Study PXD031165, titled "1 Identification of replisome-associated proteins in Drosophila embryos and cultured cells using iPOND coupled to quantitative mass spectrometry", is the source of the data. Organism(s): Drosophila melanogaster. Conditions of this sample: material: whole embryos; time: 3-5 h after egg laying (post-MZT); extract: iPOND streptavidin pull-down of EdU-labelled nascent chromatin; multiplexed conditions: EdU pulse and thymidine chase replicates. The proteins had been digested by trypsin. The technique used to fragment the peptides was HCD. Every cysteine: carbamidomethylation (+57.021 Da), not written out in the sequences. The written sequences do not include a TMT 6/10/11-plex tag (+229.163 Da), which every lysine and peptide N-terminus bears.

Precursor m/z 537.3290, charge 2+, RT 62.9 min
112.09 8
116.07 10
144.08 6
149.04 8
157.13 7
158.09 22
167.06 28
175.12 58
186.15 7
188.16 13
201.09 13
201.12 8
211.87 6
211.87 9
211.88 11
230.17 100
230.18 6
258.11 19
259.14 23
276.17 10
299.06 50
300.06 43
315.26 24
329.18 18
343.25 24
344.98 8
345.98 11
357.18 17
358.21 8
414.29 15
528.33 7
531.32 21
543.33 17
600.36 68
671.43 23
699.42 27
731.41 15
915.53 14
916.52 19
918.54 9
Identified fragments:
175.12  y1
276.17  y2
531.32  y5
731.41  y7
343.25  b1
414.29  b2
543.33  b3
600.36  b4
699.42  b5
158.09  y1-NH3
259.14  y2-NH3
358.21  y3-NH3
315.26  a1
671.43  a5
201.09  int(AE)
201.12  int(VT)
258.11  int(AEG)
357.18  int(AEGV)
112.09  immonium R-NH3
230.17  cleaved tag
Top candidate: IAEGVVTR
Estimated confidence: 0.99
PTMs: only the fixed ones | Chemical formula: C44[13C]4H85N12[15N]O14 | Monoisotopic mass: 1072.6443 Da | Bond coverage: 7 of 7 | Protein: LD24696p (Ar4, Q7JVH6) | Position in protein: 66-73 | Stretches of unproven order: none